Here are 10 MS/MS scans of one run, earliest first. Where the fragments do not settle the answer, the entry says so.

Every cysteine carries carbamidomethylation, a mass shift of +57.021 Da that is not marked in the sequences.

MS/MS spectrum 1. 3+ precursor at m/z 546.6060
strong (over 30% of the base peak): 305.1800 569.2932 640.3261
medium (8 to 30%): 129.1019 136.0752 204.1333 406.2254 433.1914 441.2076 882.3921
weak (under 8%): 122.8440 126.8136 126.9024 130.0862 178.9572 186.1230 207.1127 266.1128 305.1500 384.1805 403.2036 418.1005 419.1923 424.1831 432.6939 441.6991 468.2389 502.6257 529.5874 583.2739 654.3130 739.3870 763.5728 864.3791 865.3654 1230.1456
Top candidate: QDKIDANNVAYTTGK
Confidence: 90%
Next best: none
Peak annotations:
204.1333,y2
305.1800,y3
406.2254,y4
569.2932,y5
640.3261,y6
739.3870,y7
129.1019,y1-H2O
130.0862,y1-NH3
186.1230,y2-H2O
468.2389,b4-NH3
583.2739,b5-NH3
654.3130,b6-NH3
384.1805,b7-H2O++
882.3921,b8-NH3
441.2076,b8-H2O++
441.6991,b8-NH3++
136.0752,imm(Y)

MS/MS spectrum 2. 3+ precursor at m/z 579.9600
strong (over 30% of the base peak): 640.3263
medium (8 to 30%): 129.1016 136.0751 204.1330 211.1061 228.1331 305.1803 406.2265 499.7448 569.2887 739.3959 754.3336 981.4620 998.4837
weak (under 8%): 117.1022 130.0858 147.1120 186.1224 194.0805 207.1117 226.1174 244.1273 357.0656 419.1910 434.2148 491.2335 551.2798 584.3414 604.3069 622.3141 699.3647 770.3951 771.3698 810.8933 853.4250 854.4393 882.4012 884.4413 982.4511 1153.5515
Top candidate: VQDKIDANNVAYTTGK at M+1
Confidence: 90%
Next best: none
Peak annotations:
147.1120,y1
204.1330,y2
305.1803,y3
406.2265,y4
569.2887,y5
640.3263,y6
739.3959,y7
1153.5515,y11
228.1331,b2
584.3414,b5
699.3647,b6
770.3951,b7
884.4413,b8
998.4837,b9
499.7448,b9++
129.1016,y1-H2O
130.0858,y1-NH3
186.1224,y2-H2O
551.2798,y5-H2O
622.3141,y6-H2O
810.8933,y15-NH3++
211.1061,b2-NH3
434.2148,b8-NH3++
981.4620,b9-NH3
491.2335,b9-NH3++
244.1273,int DK
136.0751,imm(Y)

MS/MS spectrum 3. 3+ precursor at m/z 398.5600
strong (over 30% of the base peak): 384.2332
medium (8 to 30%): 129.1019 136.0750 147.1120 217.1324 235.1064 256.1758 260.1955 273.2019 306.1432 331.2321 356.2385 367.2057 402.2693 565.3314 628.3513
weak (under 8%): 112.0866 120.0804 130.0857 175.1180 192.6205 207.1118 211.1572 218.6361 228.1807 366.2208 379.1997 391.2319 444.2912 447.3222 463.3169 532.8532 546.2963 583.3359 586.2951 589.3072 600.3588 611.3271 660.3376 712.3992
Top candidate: RVQPFYAALK at M+1
Confidence: 90%
Next best: none
Peak annotations:
147.1120,y1
260.1955,y2
331.2321,y3
402.2693,y4
565.3314,y5
712.3992,y6
256.1758,b2
384.2332,b3
192.6205,b3++
628.3513,b5
129.1019,y1-H2O
130.0857,y1-NH3
120.0804,b2-NH3++
366.2208,b3-H2O
367.2057,b3-NH3
611.3271,b5-NH3
228.1807,a2
356.2385,a3
600.3588,a5
207.1118,int YA-CO
235.1064,int YA
306.1432,int YAA
112.0866,imm(R-NH3)
136.0750,imm(Y)

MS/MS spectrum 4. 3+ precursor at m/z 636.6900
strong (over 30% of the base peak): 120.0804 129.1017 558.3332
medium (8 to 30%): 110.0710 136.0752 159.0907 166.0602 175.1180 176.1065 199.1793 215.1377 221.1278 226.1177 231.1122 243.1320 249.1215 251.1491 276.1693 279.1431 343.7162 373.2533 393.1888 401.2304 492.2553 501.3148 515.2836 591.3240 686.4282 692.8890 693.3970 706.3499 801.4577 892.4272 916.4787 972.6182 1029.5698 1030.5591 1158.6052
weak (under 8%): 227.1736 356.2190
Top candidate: [Carbamyl]-SKHKIIELDDKGQVVR
Confidence: 99%
Next best: none
Peak annotations:
175.1180,y1
373.2533,y3
501.3148,y4
558.3332,y5
686.4282,y6
343.7162,y6++
801.4577,y7
401.2304,y7++
916.4787,y8
1029.5698,y9
515.2836,y9++
1158.6052,y10
692.8890,y12++
199.1793,int II-CO
215.1377,int IE-CO
227.1736,int II
243.1320,int IE
356.2190,int IIE
110.0710,imm(H)
693.3970,y12++ isotope

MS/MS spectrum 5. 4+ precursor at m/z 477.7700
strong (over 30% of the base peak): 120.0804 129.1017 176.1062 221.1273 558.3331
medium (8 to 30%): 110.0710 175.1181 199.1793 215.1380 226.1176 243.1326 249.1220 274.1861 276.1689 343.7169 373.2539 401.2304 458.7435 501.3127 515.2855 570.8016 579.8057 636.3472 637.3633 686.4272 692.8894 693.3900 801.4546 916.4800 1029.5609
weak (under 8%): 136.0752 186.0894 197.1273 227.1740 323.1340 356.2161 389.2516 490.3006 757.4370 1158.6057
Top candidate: [Carbamyl]-SKHKIIELDDKGQVVR
Confidence: 99%
Next best: none
Peak annotations:
175.1181,y1
274.1861,y2
373.2539,y3
501.3127,y4
558.3331,y5
686.4272,y6
343.7169,y6++
801.4546,y7
401.2304,y7++
916.4800,y8
458.7435,y8++
1029.5609,y9
515.2855,y9++
1158.6057,y10
579.8057,y10++
636.3472,y11++
692.8894,y12++
570.8016,y10-H2O++
199.1793,int II-CO
215.1380,int IE-CO
227.1740,int II
243.1326,int IE
356.2161,int IIE
110.0710,imm(H)
693.3900,y12++ isotope

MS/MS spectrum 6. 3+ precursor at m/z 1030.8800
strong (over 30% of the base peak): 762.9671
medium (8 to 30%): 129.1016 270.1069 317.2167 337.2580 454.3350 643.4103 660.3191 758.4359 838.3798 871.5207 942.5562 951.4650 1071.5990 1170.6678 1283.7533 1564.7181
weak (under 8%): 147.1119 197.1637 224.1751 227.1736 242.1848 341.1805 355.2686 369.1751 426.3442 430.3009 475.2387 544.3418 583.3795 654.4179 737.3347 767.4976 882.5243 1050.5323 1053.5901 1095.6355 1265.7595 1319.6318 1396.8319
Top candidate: [Acetyl]-PCSDCYLDSAKARKLLVEALDVNIGIK
Confidence: 90%
Next best: none
Peak annotations:
147.1119,y1
317.2167,y3
430.3009,y4
544.3418,y5
643.4103,y6
758.4359,y7
871.5207,y8
942.5562,y9
1071.5990,y10
1170.6678,y11
1283.7533,y12
1396.8319,y13
762.9671,y14++
129.1016,y1-H2O
242.1848,y2-H2O
1053.5901,y10-H2O
227.1736,int LL
355.2686,int KLL
454.3350,int KLLV

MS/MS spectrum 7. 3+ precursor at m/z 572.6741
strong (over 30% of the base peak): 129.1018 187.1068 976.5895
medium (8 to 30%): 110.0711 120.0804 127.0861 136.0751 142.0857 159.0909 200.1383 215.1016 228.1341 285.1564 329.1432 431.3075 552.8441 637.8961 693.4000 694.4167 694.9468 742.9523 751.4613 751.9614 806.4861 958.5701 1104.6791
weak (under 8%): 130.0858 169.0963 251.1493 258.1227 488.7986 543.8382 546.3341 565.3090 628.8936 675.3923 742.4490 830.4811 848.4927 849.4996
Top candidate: DVNIGIKGLIFDRKK
Confidence: 99%
Next best: none
Peak annotations:
431.3075,y3
546.3341,y4
693.4000,y5
806.4861,y6
976.5895,y8
488.7986,y8++
1104.6791,y9
552.8441,y9++
637.8961,y11++
751.4613,y13++
215.1016,b2
329.1432,b3
129.1018,y1-H2O
130.0858,y1-NH3
675.3923,y5-H2O
958.5701,y8-H2O
543.8382,y9-H2O++
628.8936,y11-H2O++
742.4490,y13-H2O++
742.9523,y13-NH3++
187.1068,a2
200.1383,int NI-CO
228.1341,int NI
285.1564,int NIG
120.0804,imm(F)
751.9614,y13++ isotope

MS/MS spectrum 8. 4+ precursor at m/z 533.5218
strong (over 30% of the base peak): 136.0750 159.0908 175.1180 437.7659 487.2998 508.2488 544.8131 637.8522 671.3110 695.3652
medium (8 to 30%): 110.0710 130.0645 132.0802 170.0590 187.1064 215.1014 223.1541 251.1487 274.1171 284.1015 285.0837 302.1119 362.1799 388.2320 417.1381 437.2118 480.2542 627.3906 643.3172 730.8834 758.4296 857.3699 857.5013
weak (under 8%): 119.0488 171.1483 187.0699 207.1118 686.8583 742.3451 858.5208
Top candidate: HLEGAYADWDVVMSRLRI
Confidence: 99%
Next best: none
Peak annotations:
388.2320,y6++
437.7659,y7++
487.2998,y8++
544.8131,y9++
637.8522,y10++
695.3652,y11++
730.8834,y12++
251.1487,b2
437.2118,b4
508.2488,b5
671.3110,b6
742.3451,b7
857.3699,b8
627.3906,y5-NH3
758.4296,y6-NH3
857.5013,y7-NH3
686.8583,y11-NH3++
362.1799,b3-H2O
223.1541,a2
480.2542,a5
643.3172,a6
187.0699,int EG
187.1064,int DV-CO
215.1014,int DV
274.1171,int DW-CO
302.1119,int DW
417.1381,int DWD
110.0710,imm(H)
136.0750,imm(Y)
159.0908,imm(W)

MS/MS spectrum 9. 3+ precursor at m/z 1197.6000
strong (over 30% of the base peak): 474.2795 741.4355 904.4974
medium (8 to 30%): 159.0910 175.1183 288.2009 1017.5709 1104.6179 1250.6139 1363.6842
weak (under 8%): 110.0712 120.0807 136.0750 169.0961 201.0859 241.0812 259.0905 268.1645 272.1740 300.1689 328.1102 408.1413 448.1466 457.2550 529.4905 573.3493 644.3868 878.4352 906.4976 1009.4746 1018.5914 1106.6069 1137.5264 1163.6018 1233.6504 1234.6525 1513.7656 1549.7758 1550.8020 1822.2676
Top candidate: QKAEALDGAHLM[Oxidation]QILWYDEEESLYPAVWLR
Confidence: 90%
Next best: none
Peak annotations:
175.1183,y1
288.2009,y2
474.2795,y3
573.3493,y4
644.3868,y5
741.4355,y6
904.4974,y7
1017.5709,y8
1104.6179,y9
1233.6504,y10
457.2550,y3-NH3
120.0807,b2-H2O++
169.0961,int PA
201.0859,int AE
241.0812,int EE-H2O
259.0905,int EE
268.1645,int PAV
272.1740,int LW-CO
300.1689,int LW
110.0712,imm(H)
136.0750,imm(Y)
159.0910,imm(W)
1234.6525,y10 isotope

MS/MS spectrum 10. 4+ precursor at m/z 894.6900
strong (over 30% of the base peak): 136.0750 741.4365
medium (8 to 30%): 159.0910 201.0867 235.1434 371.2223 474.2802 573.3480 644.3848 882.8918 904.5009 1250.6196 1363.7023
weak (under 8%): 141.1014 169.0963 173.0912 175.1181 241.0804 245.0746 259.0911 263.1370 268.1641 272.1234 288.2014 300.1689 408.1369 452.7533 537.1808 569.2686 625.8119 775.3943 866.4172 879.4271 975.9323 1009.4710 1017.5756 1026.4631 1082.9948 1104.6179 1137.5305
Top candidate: QKAEALDGAHLMQ[Deamidated]ILWYDEEESLYPAVWLR
Confidence: 45%
Next best: QKAEALDGAHLMQILWYDEEESLYPAVWLR at M+1 (40%); Q[Deamidated]KAEALDGAHLMQILWYDEEESLYPAVWLR (5%)
Peak annotations for the first candidate:
175.1181,y1
288.2014,y2
474.2802,y3
573.3480,y4
644.3848,y5
741.4365,y6
371.2223,y6++
904.5009,y7
452.7533,y7++
1017.5756,y8
1104.6179,y9
141.1014,int PA-CO
169.0963,int PA
173.0912,int AE-CO
201.0867,int AE
241.0804,int EE-H2O
245.0746,int DE
259.0911,int EE
268.1641,int PAV
272.1234,int AEA
300.1689,int LW
408.1369,int YDE
537.1808,int YDEE
136.0750,imm(Y)
159.0910,imm(W)

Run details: Sample species: Homo sapiens. The fragments were produced by HCD.